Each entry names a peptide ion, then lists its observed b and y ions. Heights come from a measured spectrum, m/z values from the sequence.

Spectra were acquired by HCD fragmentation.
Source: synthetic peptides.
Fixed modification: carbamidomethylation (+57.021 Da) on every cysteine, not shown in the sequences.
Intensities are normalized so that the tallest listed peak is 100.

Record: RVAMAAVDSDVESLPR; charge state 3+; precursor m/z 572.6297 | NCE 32
BEGIN PEAKS
175.12 [43%] "y1"
272.17 [24%] "y2"
300.67 [6%] "b6++"
327.21 [4%] "b3"
350.20 [3%] "b7++"
350.70 [5%] "y6++"
385.26 [10%] "y3"
458.25 [8%] "b4"
472.29 [51%] "y4"
509.25 [4%] "y9++"
529.29 [31%] "b5"
600.33 [100%] "b6"
601.33 [99%] "y5"
699.40 [34%] "b7"
700.40 [55%] "y6"
722.86 [7%] "b14++"
814.42 [23%] "b8"
815.43 [24%] "y7"
902.46 [21%] "y8"
1016.48 [39%] "b10"
1017.48 [47%] "y9"
1115.55 [5%] "b11"
1116.55 [5%] "y10"
END PEAKS

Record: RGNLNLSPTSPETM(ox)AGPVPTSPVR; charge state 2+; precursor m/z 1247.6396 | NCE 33
BEGIN PEAKS
175.12 [100%] "y1"
214.13 [10%] "b2"
371.24 [50%] "y3"
441.26 [42%] "b4"
458.27 [41%] "y4"
555.30 [23%] "b5"
656.37 [52%] "y6"
668.38 [28%] "b6"
755.42 [58%] "b7"
852.49 [15%] "y8"
909.52 [44%] "y9"
953.52 [16%] "b9"
980.55 [29%] "y10"
1040.55 [33%] "b10"
1228.64 [30%] "y12"
1266.64 [49%] "b12"
END PEAKS

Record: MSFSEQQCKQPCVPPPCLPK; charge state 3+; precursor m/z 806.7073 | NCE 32
BEGIN PEAKS
147.11 [6%] "y1"
219.08 [11%] "b2"
244.17 [9%] "y2"
356.20 [7%] "y6++"
404.72 [23%] "y7++"
614.33 [14%] "y5"
710.28 [4%] "b6"
711.39 [27%] "y6"
808.44 [100%] "y7"
907.51 [4%] "y8"
1164.59 [16%] "y10"
1254.52 [10%] "b10"
1292.65 [3%] "y11"
END PEAKS

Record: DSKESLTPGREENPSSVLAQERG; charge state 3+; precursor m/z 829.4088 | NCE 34
BEGIN PEAKS
181.10 [1%] "y3++"
203.07 [4%] "b2"
232.14 [14%] "y2"
331.16 [7%] "b3"
361.18 [4%] "y3"
460.20 [28%] "b4"
489.24 [9%] "y4"
522.28 [4%] "y10++"
547.24 [9%] "b5"
560.28 [26%] "y5"
660.32 [4%] "b6"
665.32 [3%] "b12++"
673.36 [26%] "y6"
722.34 [5%] "b13++"
761.37 [4%] "b7"
772.43 [11%] "y7"
786.39 [3%] "y14++"
814.90 [8%] "y15++"
859.46 [20%] "y8"
863.43 [100%] "y16++"
913.95 [52%] "y17++"
915.44 [4%] "b9"
946.50 [12%] "y9"
970.50 [29%] "y18++"
999.49 [3%] "b19++"
1014.01 [89%] "y19++"
1043.55 [25%] "y10"
1078.53 [65%] "y20++"
1142.58 [3%] "y21++"
1157.59 [8%] "y11"
1286.63 [2%] "y12"
1415.68 [2%] "y13"
END PEAKS

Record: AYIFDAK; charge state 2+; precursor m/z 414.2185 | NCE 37
BEGIN PEAKS
147.11 [38%] "y1"
218.15 [100%] "y2"
235.11 [25%] "b2"
333.18 [43%] "y3"
480.25 [43%] "y4"
593.33 [25%] "y5"
756.39 [2%] "y6"
END PEAKS

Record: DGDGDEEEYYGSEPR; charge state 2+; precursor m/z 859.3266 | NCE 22
BEGIN PEAKS
173.06 [2%] "b2"
175.12 [2%] "y1"
272.17 [59%] "y2"
288.08 [10%] "b3"
345.10 [6%] "b4"
401.21 [31%] "y3"
460.13 [22%] "b5"
488.25 [15%] "y4"
545.27 [100%] "y5"
589.17 [22%] "b6"
708.33 [90%] "y6"
715.79 [8%] "y12++"
718.22 [29%] "b7"
773.30 [14%] "y13++"
801.81 [7%] "y14++"
847.26 [43%] "b8"
871.39 [76%] "y7"
1000.44 [59%] "y8"
1010.32 [43%] "b9"
1129.48 [45%] "y9"
1173.39 [43%] "b10"
1230.41 [9%] "b11"
1258.52 [28%] "y10"
1317.44 [12%] "b12"
1373.55 [9%] "y11"
1430.57 [9%] "y12"
1446.48 [16%] "b13"
END PEAKS

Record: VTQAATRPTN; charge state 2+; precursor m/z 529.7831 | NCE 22
BEGIN PEAKS
133.06 [6%] "y1"
201.12 [26%] "b2"
234.11 [1%] "y2"
329.18 [16%] "b3"
330.18 [3%] "y6++"
331.16 [37%] "y3"
364.71 [1%] "b7++"
400.22 [31%] "b4"
413.23 [1%] "b8++"
429.73 [100%] "y8++"
463.76 [5%] "b9++"
471.26 [21%] "b5"
480.25 [46%] "y9++"
487.26 [18%] "y4"
572.30 [5%] "b6"
588.31 [46%] "y5"
659.35 [60%] "y6"
728.40 [30%] "b7"
730.38 [65%] "y7"
858.44 [31%] "y8"
926.51 [4%] "b9"
959.49 [3%] "y9"
END PEAKS

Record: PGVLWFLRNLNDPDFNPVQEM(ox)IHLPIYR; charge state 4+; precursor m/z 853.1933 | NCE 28
BEGIN PEAKS
155.08 [60%] "b2"
175.12 [13%] "y1"
254.15 [100%] "b3"
338.18 [6%] "y2"
367.23 [40%] "b4"
399.73 [7%] "y6++"
504.61 [5%] "y12+++"
529.79 [4%] "y8++"
542.31 [10%] "b9++"
548.32 [87%] "y4"
553.31 [15%] "b5"
594.32 [8%] "y9++"
598.85 [9%] "b10++"
655.87 [10%] "b11++"
658.34 [10%] "y10++"
661.40 [31%] "y5"
662.34 [10%] "y16+++"
700.38 [7%] "b6"
713.39 [50%] "b12++"
756.41 [50%] "y12++"
798.46 [38%] "y6"
813.43 [14%] "y13++"
819.43 [17%] "b14++"
866.44 [7%] "y21+++"
886.96 [12%] "y14++"
892.96 [7%] "b15++"
904.13 [4%] "y22+++"
911.55 [10%] "y7"
944.47 [8%] "y15++"
949.98 [22%] "b16++"
953.15 [20%] "y23+++"
969.57 [5%] "b8"
993.00 [52%] "y16++"
1015.18 [26%] "y24+++"
1050.51 [7%] "y17++"
1052.87 [14%] "y25+++"
1058.58 [11%] "y8"
1083.61 [6%] "b9"
1104.90 [6%] "y27+++"
1107.54 [3%] "y18++"
1187.62 [13%] "y9"
1196.69 [4%] "b10"
1310.74 [7%] "b11"
1315.68 [17%] "y10"
1425.76 [20%] "b12"
1511.80 [8%] "y12"
1898.95 [3%] "b16"
END PEAKS